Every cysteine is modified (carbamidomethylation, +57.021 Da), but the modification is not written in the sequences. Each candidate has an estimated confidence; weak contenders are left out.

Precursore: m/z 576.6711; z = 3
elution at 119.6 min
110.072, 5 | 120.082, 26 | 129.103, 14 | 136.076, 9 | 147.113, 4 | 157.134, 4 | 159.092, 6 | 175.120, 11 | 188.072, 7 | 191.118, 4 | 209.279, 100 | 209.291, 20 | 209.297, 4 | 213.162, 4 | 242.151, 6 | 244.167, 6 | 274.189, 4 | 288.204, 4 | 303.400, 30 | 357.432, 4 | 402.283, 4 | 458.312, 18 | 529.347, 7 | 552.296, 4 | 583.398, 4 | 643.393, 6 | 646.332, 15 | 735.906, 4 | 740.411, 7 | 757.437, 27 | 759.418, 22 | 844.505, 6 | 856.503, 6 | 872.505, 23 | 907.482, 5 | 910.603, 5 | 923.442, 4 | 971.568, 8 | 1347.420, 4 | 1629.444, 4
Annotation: 757.437 is y7; 120.082 is immonium F; 872.505 is b8; 759.418 is b7; 458.312 is y4; 646.332 is b6; 175.120 is y1; 971.568 is b9; 740.411 is y7-NH3; 529.347 is y5; 844.505 is a8; 856.503 is y8; 242.151 is AGI internal; 643.393 is y6; 191.118 is a2; 288.204 is y2; 213.162 is LV internal
Peptide candidates:
- AFGRVDILVNNAGILR: 99%
Precursor mass error: +4.2 ppm | Cleavages seen: 9 of 15 | Source protein: Peroxisomal multifunctional enzyme type 2 (Mfe2, Q9VXJ0) | Taxon: Drosophila melanogaster | Neutral mass: 1726.991 Da | Order taken from the database: A1-D6, G13-I14

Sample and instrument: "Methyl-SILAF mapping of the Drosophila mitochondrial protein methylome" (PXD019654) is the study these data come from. The sample was obtained from Drosophila melanogaster. The protease used was trypsin. Dissociation method: HCD.